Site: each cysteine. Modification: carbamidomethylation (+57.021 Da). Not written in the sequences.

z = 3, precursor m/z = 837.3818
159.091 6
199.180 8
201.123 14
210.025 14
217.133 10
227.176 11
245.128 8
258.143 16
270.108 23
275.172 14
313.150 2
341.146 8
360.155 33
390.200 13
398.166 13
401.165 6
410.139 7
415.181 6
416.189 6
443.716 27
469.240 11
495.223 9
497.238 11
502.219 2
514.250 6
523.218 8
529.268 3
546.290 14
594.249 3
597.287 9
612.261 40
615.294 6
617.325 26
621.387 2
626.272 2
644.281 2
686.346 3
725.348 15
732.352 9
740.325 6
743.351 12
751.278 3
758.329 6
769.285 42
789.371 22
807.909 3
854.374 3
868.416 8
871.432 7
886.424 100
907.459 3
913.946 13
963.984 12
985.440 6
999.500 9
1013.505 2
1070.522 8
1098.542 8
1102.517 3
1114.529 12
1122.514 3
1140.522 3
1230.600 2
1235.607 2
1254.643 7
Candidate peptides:
1) VDIDATQPFDYMDLPGDAGVDQK (almost certain)
Elemental formula: C109H164N26O40S
Calculated monoisotopic mass: 2509.1319 Da
Explained intensity: 67%
Backbone bonds with an ion: 13 of 22
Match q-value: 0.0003
Taxon: Salmo salar
Assignments: {"int(PF-CO)": 217.133, "int(PF)": 245.128, "y_2-NH3": 258.143, "int(PGD)": 270.108, "y_2": 275.172, "int(PGDA)": 341.146, "int(PFD)": 360.155, "y_3": 390.200, "int(PGDAG)": 398.166, "int(DYM)": 410.139, "int(DIDA)": 415.181, "y_9++": 443.716, "int(PGDAGV)": 497.238, "b_5": 514.250, "int(PFDY)": 523.218, "y_5-NH3": 529.268, "y_5": 546.290, "b_6-H2O": 597.287, "b_6": 615.294, "y_6": 617.325, "b_7-H2O": 725.348, "y_7": 732.352, "b_7": 743.351, "int(PFDYMD)": 769.285, "y_8": 789.371, "y_9-H2O": 868.416, "y_9": 886.424, "y_10": 999.500, "b_10": 1102.517, "y_11": 1114.529}

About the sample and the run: In terms of species, the sample is from Salmo salar. Recorded for this sample: material: blood plasma. Protease used: trypsin. Tandem mass spectra were obtained on Q Exactive.